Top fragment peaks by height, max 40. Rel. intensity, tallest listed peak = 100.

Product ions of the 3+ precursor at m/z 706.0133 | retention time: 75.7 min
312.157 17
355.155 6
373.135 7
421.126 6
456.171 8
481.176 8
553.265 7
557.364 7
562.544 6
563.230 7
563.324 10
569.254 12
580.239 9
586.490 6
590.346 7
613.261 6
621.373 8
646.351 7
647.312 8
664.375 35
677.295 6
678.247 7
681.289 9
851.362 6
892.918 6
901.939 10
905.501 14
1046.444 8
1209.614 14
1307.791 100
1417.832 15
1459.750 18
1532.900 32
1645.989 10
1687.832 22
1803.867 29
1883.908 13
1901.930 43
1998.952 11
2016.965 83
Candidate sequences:
  VDVDGNGHISTDELTQLFR 0.90
Modifications: none | Chemical formula: C90H142N26O33 | Mass error: -2.5 ppm | Matched intensity: 41% | Measured neutral mass: 2115.018 Da | Order not fixed by the main ion series: G5-G7, H8-I9, S10-L14, Q16-R19
Assigned peaks:
- y(18), 2016.97
- y(17), 1901.93
- y(5), 664.38
- y(15), 1687.83
- y(12), 1459.75
- y(10), 1209.61
- y(17)-H2O, 1883.91
- y(18)-H2O, 1998.95
- y(4), 563.32
- y(16)^2, 901.94
- y(16)-H2O^2, 892.92

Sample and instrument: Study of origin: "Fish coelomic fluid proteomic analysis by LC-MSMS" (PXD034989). The protease here was trypsin. The experiment used timsTOF Pro as its mass spectrometer.